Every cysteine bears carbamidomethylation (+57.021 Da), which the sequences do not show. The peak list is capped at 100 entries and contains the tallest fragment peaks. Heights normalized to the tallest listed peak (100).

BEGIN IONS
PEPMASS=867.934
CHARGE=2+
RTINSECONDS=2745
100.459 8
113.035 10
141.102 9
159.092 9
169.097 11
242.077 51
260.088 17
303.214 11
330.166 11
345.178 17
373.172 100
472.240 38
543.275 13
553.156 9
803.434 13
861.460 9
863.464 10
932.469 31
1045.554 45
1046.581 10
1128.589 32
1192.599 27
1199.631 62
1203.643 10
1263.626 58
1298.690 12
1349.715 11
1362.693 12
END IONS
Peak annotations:
242.077 → b2-H2O
260.088 → b2
303.214 → y2
345.178 → a3
373.172 → b3
472.240 → b4
543.275 → b5
932.469 → y7
1045.554 → y8
1128.589 → y9-CH4SO
1192.599 → y9
1199.631 → y10-CH4SO
1263.626 → y10
1298.690 → y11-CH4SO
1362.693 → y11
Rank 1: [Carbamyl]-SELVAM[Oxidation]LEEEELRK (0.90)
Chemical formula: C72H123N19O28S; Calculated mass: 1733.8506 Da; Backbone bonds with an ion: 7 of 13; Protein: ADP-ribosylation factor-like protein 1 (Arl1, P61211)

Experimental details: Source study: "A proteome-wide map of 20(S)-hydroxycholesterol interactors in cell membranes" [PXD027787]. Sample organism: Mus musculus. The sample: strain: NIH3T3; material: cell lysate; extract: biotinylated 20(S)-hydroxycholesterol probe pulldown. Proteolysis: trypsin. Fragmentation method: HCD.